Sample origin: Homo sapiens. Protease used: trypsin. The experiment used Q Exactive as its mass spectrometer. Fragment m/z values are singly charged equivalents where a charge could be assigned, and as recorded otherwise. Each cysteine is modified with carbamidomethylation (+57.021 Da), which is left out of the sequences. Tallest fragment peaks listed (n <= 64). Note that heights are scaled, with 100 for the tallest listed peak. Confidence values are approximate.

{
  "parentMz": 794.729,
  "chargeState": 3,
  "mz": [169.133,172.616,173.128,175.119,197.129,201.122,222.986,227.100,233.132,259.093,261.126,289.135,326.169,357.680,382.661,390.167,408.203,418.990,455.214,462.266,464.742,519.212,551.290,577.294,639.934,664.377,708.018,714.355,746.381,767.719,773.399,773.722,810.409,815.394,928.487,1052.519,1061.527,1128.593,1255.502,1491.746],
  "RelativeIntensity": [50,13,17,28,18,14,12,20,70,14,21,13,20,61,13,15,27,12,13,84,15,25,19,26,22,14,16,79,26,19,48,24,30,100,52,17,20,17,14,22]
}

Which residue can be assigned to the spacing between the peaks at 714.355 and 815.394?
A difference of 101.039 is observed; it matches threonine (T), residue mass 101.048.

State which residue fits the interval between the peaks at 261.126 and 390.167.
The difference is 129.041, which corresponds to glutamate (E), residue mass 129.043.

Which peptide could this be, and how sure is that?
M[Oxidation]LEEIMKYEASILTHDSSIR (prob. 99%)

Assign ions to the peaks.
ion	m/z
int SI-CO	173.128
y1	175.119
b2-CH4SO	197.129
int SI	201.122
a2	233.132
int EE	259.093
b2	261.126
b3-CH4SO	326.169
y6²⁺	357.680
b3	390.167
y7²⁺	408.203
b4-CH4SO	455.214
y4	462.266
y8²⁺	464.742
b4	519.212
y5	577.294
y18³⁺	708.018
y6	714.355
y13²⁺	746.381
precursor-CH4SO³⁺	773.399
y7	815.394
y8	928.487
y18-H2O²⁺	1052.519
y18²⁺	1061.527
y10	1128.593
y13	1491.746